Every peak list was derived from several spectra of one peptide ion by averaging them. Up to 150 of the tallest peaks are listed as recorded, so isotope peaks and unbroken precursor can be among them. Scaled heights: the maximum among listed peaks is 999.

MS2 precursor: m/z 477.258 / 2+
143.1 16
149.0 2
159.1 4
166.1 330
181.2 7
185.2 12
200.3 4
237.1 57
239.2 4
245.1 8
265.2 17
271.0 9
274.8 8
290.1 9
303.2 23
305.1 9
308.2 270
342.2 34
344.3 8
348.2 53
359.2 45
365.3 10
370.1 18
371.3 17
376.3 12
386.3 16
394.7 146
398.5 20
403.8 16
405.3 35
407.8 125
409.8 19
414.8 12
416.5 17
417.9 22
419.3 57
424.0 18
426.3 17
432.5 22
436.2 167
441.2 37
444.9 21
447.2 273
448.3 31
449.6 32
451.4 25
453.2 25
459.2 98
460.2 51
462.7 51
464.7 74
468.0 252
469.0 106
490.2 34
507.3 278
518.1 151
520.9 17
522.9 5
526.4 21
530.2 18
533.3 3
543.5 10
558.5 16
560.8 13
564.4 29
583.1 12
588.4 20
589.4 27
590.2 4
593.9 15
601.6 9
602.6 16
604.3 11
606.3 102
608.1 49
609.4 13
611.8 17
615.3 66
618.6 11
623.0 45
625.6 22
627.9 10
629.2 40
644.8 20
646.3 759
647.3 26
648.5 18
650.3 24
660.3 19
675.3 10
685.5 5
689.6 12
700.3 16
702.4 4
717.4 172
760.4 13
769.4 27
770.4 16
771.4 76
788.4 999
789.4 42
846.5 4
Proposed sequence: IAYVAQAAF
Confidence: near certain
Modifications: none | Calculated mass: 952.5018 Da | Explained intensity: 64% | Bonds covered: 7 of 8
Assigned peaks: 166.1 -> y1, 237.1 -> y2, 308.2 -> y3, 436.2 -> y4, 507.3 -> y5, 606.3 -> y6, 769.4 -> y7, 348.2 -> b3, 447.2 -> b4, 646.3 -> b6, 717.4 -> b7, 788.4 -> b8, 771.4 -> b8-17, 468.0 -> parent-18^2+, 448.3 -> b4 M+1, 647.3 -> b6 M+1, 789.4 -> b8 M+1

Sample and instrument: Organism(s): Schizosaccharomyces pombe. Fragmentation by CID. MS2 resolution: low (0.5 m/z tolerance).